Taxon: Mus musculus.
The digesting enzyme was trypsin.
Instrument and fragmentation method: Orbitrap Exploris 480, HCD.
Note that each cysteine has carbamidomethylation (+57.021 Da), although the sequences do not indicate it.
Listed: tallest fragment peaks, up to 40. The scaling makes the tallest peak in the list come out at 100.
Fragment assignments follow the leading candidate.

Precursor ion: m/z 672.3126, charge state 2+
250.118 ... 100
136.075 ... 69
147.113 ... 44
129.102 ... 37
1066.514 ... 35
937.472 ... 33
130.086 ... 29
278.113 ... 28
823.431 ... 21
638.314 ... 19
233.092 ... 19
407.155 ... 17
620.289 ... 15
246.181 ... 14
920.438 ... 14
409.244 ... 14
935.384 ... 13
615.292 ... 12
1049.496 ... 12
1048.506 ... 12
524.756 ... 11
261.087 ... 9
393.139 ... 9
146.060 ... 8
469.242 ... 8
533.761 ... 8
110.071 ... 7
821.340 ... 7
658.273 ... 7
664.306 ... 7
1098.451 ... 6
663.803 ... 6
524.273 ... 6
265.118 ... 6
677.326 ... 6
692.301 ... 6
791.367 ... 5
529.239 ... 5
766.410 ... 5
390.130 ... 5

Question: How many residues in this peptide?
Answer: Residue count: 11.

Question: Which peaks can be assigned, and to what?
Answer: 147.113 -> y1 +K, 246.181 -> y2 +V, 409.244 -> y3 +Y, 524.273 -> y4 +D, 638.314 -> y5 +N, 766.410 -> y6 +K, 823.431 -> y7 +G, 937.472 -> y8 +N, 469.242 -> y8++, 1066.514 -> y9 +E, 533.761 -> y9++, 615.292 -> y10++ +Y, 278.113 -> b2 +NY, 407.155 -> b3 +E, 935.384 -> b8, 1098.451 -> b9 +Y, 129.102 -> y1-H2O, 130.086 -> y1-NH3, 920.438 -> y8-NH3, 1048.506 -> y9-H2O, 1049.496 -> y9-NH3, 524.756 -> y9-H2O++, 261.087 -> b2-NH3, 390.130 -> b3-NH3, 250.118 -> a2, 663.803 -> p-NH3++, 393.139 -> int NDY, 136.075 -> imm(Y), 664.306 -> p-NH3++ isotope

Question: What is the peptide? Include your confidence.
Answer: NYENGKNDYVK, 99%